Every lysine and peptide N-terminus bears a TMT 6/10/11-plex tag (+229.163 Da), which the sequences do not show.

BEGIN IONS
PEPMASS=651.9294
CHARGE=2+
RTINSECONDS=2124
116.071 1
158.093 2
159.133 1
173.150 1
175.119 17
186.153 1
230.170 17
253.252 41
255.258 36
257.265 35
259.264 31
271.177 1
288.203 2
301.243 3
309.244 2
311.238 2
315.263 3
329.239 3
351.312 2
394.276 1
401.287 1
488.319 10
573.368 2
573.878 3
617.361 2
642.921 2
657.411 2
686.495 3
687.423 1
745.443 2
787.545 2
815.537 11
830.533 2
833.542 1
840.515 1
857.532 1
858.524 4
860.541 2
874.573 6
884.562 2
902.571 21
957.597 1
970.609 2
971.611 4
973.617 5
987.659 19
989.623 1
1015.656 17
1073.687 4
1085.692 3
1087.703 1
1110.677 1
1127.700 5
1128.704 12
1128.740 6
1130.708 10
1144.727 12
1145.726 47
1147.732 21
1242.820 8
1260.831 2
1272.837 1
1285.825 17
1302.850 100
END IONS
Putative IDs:
1. VKESIIR (confident)
PTMs: only the fixed ones
Formula: C53[13C]8H109N13[15N]2O15
Share of listed intensity explained: 42%
Bonds covered: 6 of 6
Source protein: Cupin type-1 domain-containing protein (KIW84_032049, A0A9D4XTC5)
Species: Pisum sativum
Observed mass: 1301.844 Da
Order taken from the database: none
Fragment assignments: 158.09 [y1-NH3+], 175.12 [y1+], 230.17 [cleaved tag], 271.18 [y2-NH3+], 288.20 [y2+], 301.24 [a1+], 329.24 [b1+], 401.29 [y3+], 488.32 [y4+], 617.36 [y5+], 642.92 [precursor-H2O++], 686.50 [b2+], 787.55 [a3+], 815.54 [b3+], 874.57 [a4+], 884.56 [b4-H2O+], 902.57 [b4+], 957.60 [y6-NH3+], 987.66 [a5+], 1015.66 [b5+], 1128.74 [b6+], 1302.85 [precursor+]

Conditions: Organism of origin: Lathyrus oleraceus subsp. oleraceus. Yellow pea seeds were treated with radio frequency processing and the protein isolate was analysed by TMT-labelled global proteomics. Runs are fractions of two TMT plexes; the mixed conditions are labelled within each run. Experimental condition: material: seed protein isolate. The protease used was trypsin. Instrument: Q Exactive.